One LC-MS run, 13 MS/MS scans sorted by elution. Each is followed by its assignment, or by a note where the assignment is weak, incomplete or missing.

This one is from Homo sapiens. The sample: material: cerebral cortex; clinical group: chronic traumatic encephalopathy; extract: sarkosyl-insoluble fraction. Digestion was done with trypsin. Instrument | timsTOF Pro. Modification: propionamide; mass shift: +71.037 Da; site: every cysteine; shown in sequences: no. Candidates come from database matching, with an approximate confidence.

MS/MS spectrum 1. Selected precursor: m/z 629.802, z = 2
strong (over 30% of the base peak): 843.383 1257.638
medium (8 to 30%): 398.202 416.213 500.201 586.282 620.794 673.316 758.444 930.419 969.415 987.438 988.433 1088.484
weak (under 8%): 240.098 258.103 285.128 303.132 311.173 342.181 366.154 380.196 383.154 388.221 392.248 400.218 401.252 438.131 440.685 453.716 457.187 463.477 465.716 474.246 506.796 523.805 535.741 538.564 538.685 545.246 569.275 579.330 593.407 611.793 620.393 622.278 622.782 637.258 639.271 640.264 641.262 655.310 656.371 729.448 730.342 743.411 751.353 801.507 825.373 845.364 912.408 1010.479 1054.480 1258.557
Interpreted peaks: -
Plausible peptides: unknown

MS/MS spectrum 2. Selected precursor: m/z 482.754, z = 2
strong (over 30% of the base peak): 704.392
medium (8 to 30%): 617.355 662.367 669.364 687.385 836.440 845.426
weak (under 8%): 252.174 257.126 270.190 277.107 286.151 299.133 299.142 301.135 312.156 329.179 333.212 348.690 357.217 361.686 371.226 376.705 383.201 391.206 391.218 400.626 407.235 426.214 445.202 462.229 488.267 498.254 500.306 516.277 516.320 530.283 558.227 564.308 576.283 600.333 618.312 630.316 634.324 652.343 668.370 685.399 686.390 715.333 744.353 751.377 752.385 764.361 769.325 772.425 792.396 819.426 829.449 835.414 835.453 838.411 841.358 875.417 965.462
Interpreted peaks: -
Plausible peptides: unassigned

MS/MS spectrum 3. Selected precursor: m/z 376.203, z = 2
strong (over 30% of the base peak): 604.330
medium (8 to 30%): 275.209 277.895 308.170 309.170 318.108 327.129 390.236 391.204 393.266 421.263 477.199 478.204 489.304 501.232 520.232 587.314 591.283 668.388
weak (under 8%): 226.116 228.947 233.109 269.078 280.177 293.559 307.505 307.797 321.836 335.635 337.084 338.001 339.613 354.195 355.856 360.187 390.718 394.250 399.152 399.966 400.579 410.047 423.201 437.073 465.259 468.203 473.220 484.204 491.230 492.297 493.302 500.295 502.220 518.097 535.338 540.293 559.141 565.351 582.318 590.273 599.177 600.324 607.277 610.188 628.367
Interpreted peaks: -
Plausible peptides: none found

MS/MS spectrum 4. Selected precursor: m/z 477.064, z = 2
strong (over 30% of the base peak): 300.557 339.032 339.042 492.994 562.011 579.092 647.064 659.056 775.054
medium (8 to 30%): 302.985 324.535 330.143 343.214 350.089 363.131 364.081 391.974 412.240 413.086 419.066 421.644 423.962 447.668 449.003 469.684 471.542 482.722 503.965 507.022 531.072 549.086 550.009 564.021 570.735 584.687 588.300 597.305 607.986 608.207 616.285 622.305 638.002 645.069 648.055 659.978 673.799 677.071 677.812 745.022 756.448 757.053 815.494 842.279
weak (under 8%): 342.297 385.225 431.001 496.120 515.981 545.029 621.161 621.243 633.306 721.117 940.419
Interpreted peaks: -
Plausible peptides: no reliable match

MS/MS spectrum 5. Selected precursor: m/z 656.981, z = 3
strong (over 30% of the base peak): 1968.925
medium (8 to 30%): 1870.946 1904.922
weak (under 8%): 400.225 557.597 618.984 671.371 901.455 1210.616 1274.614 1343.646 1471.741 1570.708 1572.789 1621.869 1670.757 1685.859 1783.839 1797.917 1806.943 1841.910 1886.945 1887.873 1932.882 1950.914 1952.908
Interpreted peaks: -
Plausible peptides: unidentified

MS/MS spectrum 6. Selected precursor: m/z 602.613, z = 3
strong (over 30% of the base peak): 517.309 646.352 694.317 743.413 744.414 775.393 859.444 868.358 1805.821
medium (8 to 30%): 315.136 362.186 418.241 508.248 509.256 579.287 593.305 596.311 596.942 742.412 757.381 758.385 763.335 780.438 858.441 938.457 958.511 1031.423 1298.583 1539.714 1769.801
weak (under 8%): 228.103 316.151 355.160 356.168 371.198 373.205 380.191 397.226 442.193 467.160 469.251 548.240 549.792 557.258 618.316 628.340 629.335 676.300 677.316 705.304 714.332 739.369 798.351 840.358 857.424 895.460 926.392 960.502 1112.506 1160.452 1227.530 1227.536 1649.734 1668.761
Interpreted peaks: 418.241 is y3 +KDR, 517.309 is y4 +V, 646.352 is y5 +E, 775.393 is y6 +E, 938.457 is y7 +Y, 1112.506 is y8 +C, 380.191 is b3 +HEL, 508.248 is b4 +Q, 579.287 is b5 +A, 628.340 is y5-H2O, 757.381 is y6-H2O, 548.240 is y8-NH3++, 362.186 is b3-H2O, 676.300 is b6-NH3, 467.160 is internal-CYE, 509.256 is b4 M+1, 758.385 is y6-H2O M+1
Plausible peptides: {"HELQANCYEEVKDR with an M+1 precursor": 0.90}
Elemental formula: C75H117N23O27S | Monoisotopic mass: 1803.8210 Da | Explained intensity: 32% | Order taken from the database: H1-L3, K12-R14

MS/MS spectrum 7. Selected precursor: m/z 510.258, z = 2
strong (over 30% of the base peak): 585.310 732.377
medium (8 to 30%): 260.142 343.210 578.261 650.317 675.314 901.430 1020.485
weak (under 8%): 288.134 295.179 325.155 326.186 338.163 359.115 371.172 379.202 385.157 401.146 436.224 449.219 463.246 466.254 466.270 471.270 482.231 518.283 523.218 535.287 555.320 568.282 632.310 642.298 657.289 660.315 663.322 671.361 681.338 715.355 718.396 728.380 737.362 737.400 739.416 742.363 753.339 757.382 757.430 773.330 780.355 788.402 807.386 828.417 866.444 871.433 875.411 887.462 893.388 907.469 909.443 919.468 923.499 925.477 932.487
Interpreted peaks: -
Plausible peptides: no reliable match

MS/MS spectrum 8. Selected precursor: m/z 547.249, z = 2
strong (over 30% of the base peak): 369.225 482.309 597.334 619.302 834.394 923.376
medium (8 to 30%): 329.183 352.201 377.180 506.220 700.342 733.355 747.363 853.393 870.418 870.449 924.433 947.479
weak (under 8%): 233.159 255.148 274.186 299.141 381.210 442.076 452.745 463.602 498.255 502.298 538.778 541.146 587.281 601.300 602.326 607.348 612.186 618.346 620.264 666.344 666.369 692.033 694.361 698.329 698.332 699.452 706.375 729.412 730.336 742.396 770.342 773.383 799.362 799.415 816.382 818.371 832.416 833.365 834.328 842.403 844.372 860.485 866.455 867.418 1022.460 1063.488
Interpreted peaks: -
Plausible peptides: not identified

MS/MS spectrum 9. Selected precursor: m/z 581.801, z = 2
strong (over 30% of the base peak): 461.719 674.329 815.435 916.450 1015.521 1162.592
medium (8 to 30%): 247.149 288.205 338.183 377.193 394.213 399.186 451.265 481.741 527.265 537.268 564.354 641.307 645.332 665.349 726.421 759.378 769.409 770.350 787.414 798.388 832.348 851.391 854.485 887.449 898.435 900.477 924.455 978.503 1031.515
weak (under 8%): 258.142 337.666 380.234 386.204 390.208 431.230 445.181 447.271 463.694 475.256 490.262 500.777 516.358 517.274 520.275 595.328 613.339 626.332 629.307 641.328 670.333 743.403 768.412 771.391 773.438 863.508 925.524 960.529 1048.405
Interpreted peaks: 537.268 is y4, 674.329 is y5 +H, 337.666 is y5++, 787.414 is y6 +I, 394.213 is y6++, 916.450 is y7 +E, 1015.521 is y8 +V, 247.149 is b2 +FV, 626.332 is b5 +EIH, 887.449 is b7 +FN, 258.142 is y2-H2O, 769.409 is y6-H2O, 898.435 is y7-H2O, 1162.592 is precursor, 527.265 is internal-EIHF
Plausible peptides: {"FVEIHFNEK": 0.95}
Elemental formula: C55H79N13O15 | Monoisotopic mass: 1161.5819 Da | Explained intensity: 41% | Order taken from the database: F6-N7, E8-K9

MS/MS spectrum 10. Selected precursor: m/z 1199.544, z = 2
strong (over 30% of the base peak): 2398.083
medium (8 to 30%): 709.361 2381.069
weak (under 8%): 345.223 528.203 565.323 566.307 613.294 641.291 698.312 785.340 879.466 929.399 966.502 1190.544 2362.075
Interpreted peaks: -
Plausible peptides: no confident match

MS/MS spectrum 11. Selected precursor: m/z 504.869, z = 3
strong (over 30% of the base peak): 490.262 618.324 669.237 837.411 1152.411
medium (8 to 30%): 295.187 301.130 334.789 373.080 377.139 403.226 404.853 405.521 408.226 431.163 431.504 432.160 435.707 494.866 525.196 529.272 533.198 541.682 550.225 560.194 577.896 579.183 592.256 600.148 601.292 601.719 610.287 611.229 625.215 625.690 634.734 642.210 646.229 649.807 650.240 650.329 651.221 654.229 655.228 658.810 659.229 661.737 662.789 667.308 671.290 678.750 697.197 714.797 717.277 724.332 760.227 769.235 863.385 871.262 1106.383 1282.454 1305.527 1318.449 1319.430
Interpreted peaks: -
Plausible peptides: unknown

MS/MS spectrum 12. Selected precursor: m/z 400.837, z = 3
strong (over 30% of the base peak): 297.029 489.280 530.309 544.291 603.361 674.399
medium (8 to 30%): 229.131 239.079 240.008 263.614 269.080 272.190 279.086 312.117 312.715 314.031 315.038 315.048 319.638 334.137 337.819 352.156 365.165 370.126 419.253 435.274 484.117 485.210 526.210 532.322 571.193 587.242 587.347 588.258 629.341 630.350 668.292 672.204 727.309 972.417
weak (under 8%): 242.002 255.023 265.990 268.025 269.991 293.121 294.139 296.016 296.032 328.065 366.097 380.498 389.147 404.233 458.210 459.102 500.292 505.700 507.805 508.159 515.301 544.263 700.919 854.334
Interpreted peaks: -
Plausible peptides: unidentified

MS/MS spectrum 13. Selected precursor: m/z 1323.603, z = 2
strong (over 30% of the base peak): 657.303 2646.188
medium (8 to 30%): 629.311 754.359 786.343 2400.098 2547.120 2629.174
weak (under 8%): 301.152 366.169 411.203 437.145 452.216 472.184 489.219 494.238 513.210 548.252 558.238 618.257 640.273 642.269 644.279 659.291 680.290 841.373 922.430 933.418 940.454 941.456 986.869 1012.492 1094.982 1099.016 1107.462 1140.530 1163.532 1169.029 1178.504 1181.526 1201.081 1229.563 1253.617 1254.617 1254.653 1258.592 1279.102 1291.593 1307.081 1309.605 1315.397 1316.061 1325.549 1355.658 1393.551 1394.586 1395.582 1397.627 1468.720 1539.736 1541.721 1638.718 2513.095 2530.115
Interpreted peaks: -
Plausible peptides: unknown